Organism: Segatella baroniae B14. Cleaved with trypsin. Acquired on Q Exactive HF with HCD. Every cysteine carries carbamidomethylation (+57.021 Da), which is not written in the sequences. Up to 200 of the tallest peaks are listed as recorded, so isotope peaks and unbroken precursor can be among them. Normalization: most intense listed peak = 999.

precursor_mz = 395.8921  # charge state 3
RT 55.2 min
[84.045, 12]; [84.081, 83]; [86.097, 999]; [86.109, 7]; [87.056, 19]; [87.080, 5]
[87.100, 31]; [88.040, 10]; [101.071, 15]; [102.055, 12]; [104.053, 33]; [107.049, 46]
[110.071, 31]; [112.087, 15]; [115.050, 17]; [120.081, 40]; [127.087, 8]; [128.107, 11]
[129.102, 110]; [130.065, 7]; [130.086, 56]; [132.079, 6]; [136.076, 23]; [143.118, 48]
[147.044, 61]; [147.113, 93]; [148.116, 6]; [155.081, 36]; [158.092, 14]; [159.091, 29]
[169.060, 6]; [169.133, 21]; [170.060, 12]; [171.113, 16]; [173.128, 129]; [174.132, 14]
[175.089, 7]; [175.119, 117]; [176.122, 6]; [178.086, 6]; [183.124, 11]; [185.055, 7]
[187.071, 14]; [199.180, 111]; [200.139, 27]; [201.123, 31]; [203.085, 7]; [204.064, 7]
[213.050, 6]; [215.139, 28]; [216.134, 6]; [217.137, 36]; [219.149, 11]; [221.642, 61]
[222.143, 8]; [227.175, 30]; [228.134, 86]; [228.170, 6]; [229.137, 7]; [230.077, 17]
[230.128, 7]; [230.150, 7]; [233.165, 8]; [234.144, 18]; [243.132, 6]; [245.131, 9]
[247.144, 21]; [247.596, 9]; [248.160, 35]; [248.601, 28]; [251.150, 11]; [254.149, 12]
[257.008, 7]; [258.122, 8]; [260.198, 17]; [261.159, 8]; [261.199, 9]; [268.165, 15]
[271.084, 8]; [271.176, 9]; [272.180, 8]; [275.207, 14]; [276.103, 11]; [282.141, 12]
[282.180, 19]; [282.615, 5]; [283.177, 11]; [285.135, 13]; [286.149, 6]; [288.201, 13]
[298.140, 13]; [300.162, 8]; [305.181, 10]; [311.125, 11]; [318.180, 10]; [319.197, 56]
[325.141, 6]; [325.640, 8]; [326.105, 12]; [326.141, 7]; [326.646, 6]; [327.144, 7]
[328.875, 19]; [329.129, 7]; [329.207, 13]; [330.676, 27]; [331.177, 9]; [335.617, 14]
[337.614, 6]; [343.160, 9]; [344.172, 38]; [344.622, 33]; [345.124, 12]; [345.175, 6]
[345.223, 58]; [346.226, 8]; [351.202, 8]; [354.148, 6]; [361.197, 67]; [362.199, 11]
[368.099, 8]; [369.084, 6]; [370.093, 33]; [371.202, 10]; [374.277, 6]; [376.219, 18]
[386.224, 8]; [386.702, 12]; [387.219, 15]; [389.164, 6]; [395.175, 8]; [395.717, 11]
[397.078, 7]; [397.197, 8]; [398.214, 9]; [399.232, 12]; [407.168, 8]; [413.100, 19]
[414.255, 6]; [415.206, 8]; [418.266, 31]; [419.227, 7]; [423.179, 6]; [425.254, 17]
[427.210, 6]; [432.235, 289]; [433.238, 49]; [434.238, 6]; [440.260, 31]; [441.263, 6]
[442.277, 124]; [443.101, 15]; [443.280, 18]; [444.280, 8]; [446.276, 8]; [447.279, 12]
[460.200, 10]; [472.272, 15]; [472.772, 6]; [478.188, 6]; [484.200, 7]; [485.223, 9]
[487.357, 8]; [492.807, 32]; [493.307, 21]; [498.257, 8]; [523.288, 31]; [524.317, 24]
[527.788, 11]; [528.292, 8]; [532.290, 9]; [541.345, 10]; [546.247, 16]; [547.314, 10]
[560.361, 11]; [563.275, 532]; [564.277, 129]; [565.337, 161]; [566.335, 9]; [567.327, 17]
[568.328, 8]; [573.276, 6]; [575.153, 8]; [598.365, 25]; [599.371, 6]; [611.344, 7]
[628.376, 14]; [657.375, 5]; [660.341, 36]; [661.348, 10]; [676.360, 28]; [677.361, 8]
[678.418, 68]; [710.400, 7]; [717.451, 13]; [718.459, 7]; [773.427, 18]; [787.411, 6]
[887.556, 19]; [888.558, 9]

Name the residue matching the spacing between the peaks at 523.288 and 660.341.
Measured gap 137.053 versus residue mass 137.059: a match to histidine (H).

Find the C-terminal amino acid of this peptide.
Lysine [K].

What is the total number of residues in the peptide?
It contains 11 residues.

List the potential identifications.
IEGIIHFAASK
Chance of being right: 99%

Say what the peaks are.
147.113 -> y_1 +K; 234.144 -> y_2 +S; 305.181 -> y_3 +A; 376.219 -> y_4 +A; 523.288 -> y_5 +F; 660.341 -> y_6 +H; 330.676 -> y_6^2; 773.427 -> y_7 +I; 387.219 -> y_7^2; 472.272 -> y_9^2 +GI; 243.132 -> b_2 +IE; 129.102 -> y_1-H2O; 130.086 -> y_1-NH3; 216.134 -> y_2-H2O; 527.788 -> y_10-H2O^2; 282.141 -> b_3-H2O; 215.139 -> a_2; 427.210 -> internal-HFAA; 84.045 -> imm(E-H2O); 84.081 -> imm(K-NH3); 86.097 -> imm(L/I); 102.055 -> imm(E); 110.071 -> imm(H); 120.081 -> imm(F); 148.116 -> y_1+i; 331.177 -> y_6^2+i; 472.772 -> y_9^2+i; 528.292 -> y_10-H2O^2+i; 661.348 -> y_6+i

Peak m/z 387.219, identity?
m/z 387.219 is assigned as y_7^2, that is, the last 7 residues (IHFAASK), charge 2+.